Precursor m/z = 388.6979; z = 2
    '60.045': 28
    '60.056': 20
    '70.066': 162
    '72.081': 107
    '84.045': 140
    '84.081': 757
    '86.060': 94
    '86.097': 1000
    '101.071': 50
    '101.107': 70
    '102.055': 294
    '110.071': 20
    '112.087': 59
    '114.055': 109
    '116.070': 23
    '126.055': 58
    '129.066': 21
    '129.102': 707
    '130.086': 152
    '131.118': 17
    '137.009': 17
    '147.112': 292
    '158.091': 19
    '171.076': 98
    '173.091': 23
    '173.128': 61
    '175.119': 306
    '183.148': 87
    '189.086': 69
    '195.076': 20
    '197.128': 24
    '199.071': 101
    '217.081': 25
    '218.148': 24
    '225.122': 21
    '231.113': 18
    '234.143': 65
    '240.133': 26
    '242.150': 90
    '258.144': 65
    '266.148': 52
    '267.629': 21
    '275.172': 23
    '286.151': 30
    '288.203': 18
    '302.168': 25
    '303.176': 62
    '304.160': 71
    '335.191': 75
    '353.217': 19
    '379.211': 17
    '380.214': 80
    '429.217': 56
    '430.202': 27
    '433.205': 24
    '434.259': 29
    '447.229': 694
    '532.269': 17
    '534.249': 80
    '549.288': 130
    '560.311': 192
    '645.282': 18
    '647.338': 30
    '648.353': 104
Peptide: ESLGSQR
Confidence: 95%
Alternatives: n/a
Molecular formula: C30H53N11O13 | Monoisotopic mass: 775.3824 Da | Error: -1.5 ppm | Explained intensity: 46% | Bonds covered: 5 of 6 | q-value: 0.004 | Source protein: Zinc finger piccolo-type domain-containing protein (EGK_11633, G7MIM0) | Residues: 56-62 | Protein's organism: Macaca mulatta | Neutral mass: 775.381 Da | Order not shown by the fragments: G4-S5
Identified fragments:
60.05,immonium S
84.05,immonium E-H2O
86.10,immonium L/I
101.07,immonium Q
102.06,a1
112.09,immonium R-NH3
158.09,y1-NH3
175.12,y1
189.09,a2
199.07,b2-H2O
217.08,b2
240.13,int(SLG-H2O)
258.14,int(SLG)
286.15,y2-NH3
302.17,a3
303.18,y2
429.22,y4-H2O
430.20,y4-NH3
447.23,y4
560.31,y5
647.34,y6

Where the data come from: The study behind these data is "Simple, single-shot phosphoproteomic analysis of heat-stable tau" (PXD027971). Species in the dataset: Macaca mulatta and Rattus norvegicus. Heat-stable (boiled, high salt, beta-mercaptoethanol) brain lysate; DTT or TCEP reduction, iodoacetamide alkylation, trypsin digestion, C18 desalting; total or TiO2-enriched phosphopeptides; nanoAcquity C18 140 min gradient, Q Exactive Plus, top-20 DDA HCD. Sample details: material: dorsolateral prefrontal cortex; time: 28.6 years of age; age group: aged; extract: heat-stable fraction, total lysate (unenriched). The digest was prepared with trypsin.